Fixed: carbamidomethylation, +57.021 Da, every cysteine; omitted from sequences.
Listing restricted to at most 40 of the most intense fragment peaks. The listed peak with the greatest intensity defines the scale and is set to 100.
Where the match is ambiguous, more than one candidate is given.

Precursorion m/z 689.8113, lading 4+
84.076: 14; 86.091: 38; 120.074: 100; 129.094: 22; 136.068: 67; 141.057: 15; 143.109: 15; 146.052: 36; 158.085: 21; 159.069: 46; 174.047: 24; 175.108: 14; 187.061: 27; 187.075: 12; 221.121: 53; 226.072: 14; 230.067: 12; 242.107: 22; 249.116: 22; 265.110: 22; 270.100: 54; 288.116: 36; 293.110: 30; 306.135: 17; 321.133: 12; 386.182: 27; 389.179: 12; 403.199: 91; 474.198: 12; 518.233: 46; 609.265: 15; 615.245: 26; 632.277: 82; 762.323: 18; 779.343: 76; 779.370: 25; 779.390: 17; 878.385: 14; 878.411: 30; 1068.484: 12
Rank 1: DATFGIYENTDKGEFW(kyn)VFNDNGGR
Confidence in the match: 40%
Other candidates: none found
Precursor neutral mass: 2755.216 Da
Ions assigned: 403.20 is y4, 632.28 is y6, 779.34 is y7, 518.23 is y5, 288.12 is b3, 878.41 is y8, 386.18 is y4-NH3, 615.25 is y6-NH3, 762.32 is y7-NH3, 187.08 is b2, 1068.48 is y9, 474.20 is b5-H2O

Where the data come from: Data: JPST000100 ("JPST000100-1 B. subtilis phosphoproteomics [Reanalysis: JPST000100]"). The sample under study is from Bacillus subtilis. Recorded for this sample: extract: phosphopeptide enrichment. Proteins were digested with trypsin. Source instrument: TripleTOF 5600.